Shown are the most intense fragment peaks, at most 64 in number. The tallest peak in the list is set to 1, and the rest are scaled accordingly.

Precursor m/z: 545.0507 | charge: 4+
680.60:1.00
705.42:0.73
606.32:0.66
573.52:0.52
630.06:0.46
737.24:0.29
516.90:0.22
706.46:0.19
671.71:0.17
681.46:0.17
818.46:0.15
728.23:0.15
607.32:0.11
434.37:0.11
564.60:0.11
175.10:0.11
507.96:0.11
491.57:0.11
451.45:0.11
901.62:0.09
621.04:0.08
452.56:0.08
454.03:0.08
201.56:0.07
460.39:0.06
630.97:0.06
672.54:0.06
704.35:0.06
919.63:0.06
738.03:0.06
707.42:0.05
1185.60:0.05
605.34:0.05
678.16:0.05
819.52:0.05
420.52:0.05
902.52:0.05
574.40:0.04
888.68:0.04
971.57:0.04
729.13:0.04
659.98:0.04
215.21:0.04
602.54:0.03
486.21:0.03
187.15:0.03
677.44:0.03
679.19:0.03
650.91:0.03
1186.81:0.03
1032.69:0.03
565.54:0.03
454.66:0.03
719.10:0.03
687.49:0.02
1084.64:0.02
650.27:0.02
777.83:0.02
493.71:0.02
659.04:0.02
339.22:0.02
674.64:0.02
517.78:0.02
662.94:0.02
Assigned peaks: 175.10 -> y1, 516.90 -> y8 2+, 630.06 -> y10 2+, 680.60 -> y11 2+, 434.37 -> b1, 606.32 -> b3, 705.42 -> b4, 818.46 -> b5, 919.63 -> b6, 888.68 -> b13 2+, 507.96 -> y8-H2O 2+, 621.04 -> y10-H2O 2+, 728.23 -> y12-H2O 2+, 901.62 -> b6-H2O, 677.44 -> a4, 564.60 -> b8-H2O 2+ or y9-H2O 2+, 573.52 -> y9 2+ or b8 2+, 737.24 -> y12 2+ or b11-H2O 2+, 607.32 -> b3 isotope, 706.46 -> b4 isotope, 819.52 -> b5 isotope, 902.52 -> b6-H2O isotope
ID: [+304.2054]-EGDVLTLLESEREARR, 99%
Calculated mass: 2176.1755 Da
Cleavages seen: 8 of 15
Precursor neutral mass: 2176.174 Da
Order not fixed by the main ion series: G2-D3, E9-E13, A14-R15

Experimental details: The sample was sourced from Rattus rattus. Experimental condition: material: INS-1E insulinoma cells; strain: INS-1E. Enzymatic digestion was performed using trypsin. The peptide ions were fragmented by CID; the mass spectrometer was LTQ Orbitrap Velos. Fragment m/z values are accurate only to about 0.5.